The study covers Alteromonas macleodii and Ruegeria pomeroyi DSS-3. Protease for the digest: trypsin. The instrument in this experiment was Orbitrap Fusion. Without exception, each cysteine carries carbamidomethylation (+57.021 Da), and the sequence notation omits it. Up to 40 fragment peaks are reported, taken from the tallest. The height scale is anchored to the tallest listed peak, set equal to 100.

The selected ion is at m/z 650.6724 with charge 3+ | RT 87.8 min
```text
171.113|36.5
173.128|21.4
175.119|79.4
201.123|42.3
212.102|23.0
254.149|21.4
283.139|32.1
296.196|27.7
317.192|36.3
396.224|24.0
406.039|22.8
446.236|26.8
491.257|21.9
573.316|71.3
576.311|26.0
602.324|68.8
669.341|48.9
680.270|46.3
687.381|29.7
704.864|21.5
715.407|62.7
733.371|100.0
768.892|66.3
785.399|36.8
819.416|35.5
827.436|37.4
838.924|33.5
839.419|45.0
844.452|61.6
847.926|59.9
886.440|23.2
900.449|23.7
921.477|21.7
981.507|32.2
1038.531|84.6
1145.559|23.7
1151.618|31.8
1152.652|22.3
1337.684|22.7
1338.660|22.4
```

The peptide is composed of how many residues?
The peptide has 21 residues.

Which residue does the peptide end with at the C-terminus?
Arginine [R].

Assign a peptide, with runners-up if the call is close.
AALGTAGAGELGHELGVEAAR (confidence 0.99)

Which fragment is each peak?
171.113 int. LG, 175.119 y1, 317.192 y3, 396.224 b5-18, 446.236 y4, 491.257 y9(2+), 576.311 y11(2+), 602.324 y6, 669.341 y13(2+), 704.864 y14(2+), 715.407 y7, 733.371 y15(2+), 768.892 y16(2+), 819.416 y17(2+), 838.924 y18-18(2+), 839.419 y18-17(2+), 844.452 y8, 847.926 y18(2+), 981.507 y9, 1038.531 y10, 1151.618 y11, 1337.684 y13